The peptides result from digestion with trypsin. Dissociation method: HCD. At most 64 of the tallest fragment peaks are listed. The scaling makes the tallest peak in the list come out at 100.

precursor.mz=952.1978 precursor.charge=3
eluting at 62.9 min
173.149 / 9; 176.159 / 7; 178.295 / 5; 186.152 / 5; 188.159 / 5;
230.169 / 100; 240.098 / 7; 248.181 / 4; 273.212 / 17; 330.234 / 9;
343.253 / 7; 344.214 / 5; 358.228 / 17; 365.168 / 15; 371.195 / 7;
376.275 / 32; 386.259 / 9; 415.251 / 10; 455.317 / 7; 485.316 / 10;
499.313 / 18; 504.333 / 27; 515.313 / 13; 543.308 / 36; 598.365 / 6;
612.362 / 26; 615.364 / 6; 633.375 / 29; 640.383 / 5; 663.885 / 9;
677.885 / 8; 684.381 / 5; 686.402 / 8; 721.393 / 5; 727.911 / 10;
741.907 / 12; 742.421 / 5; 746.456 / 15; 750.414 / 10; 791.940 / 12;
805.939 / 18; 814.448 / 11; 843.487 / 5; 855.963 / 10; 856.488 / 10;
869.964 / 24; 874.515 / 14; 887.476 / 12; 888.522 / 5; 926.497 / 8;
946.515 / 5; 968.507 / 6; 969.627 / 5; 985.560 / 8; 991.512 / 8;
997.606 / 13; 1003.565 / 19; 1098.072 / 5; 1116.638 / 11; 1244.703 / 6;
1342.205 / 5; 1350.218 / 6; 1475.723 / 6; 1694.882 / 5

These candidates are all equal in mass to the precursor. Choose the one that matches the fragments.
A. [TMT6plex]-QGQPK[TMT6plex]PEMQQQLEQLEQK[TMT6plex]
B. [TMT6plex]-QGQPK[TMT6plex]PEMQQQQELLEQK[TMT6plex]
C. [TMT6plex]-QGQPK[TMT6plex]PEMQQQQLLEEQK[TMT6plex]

Chosen: A ([TMT6plex]-QGQPK[TMT6plex]PEMQQQLEQLEQK[TMT6plex]).

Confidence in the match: 0.99
Annotated peaks:
- 230.169: tag ion
- 330.234: a(1)
- 358.228: b(1)
- 371.195: internal-QLE
- 376.275: y(1)
- 415.251: b(2)
- 455.317: internal-PK[TMT6plex]
- 499.313: b(5)^2
- 504.333: y(2)
- 515.313: a(3)
- 543.308: b(3)
- 612.362: b(7)^2
- 615.364: y(3)-H2O
- 633.375: y(3)
- 677.885: b(8)^2
- 741.907: b(9)^2
- 746.456: y(4)
- 805.939: b(10)^2
- 869.964: b(11)^2
- 874.515: y(5)
- 926.497: b(12)^2
- 946.515: prec-NH3^3
- 969.627: a(5)
- 985.560: y(6)-H2O
- 997.606: b(5)
- 1003.565: y(6)
- 1116.638: y(7)
- 1244.703: y(8)